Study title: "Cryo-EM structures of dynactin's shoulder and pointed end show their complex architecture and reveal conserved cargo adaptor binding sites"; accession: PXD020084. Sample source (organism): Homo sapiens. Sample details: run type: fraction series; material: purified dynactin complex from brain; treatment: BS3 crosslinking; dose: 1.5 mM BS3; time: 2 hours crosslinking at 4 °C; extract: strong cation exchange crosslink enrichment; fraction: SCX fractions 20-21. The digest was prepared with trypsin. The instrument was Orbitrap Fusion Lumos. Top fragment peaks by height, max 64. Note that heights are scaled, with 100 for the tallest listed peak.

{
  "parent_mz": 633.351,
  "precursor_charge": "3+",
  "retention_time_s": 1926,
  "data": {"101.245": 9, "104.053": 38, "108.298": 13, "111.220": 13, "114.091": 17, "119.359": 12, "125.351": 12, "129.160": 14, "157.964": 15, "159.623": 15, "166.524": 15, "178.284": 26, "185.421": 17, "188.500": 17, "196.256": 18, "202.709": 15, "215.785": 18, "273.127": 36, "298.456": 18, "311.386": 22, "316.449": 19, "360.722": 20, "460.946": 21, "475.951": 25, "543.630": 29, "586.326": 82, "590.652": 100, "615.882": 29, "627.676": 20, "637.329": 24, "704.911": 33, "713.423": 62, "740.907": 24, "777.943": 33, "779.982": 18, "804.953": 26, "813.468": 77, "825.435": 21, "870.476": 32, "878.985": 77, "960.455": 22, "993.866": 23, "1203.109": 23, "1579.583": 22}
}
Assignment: (+42.01)-VMAEGTAVLRRNRPGTK
Confidence in the match: 90%
PTMs: acetylation on the N-terminus
Chemical formula: C79H140N28O24S
Matched intensity: 44%
Bond coverage: 4 of 16
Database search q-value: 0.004
Protein's organism: Homo sapiens
Order not shown by the fragments: G5-K17
Annotation:
| m/z | ion |
|---|---|
| 713.423 | y13++ |
| 777.943 | y14++ |
| 813.468 | y15++ |
| 878.985 | y16++ |
| 586.326 | y16+++ |
| 273.127 | b2+ |
| 704.911 | y13-NH3++ |
| 804.953 | y15-NH3++ |
| 870.476 | y16-NH3++ |
| 114.091 | a1+ |
| 627.676 | parent-NH3+++ |
| 104.053 | imm. M |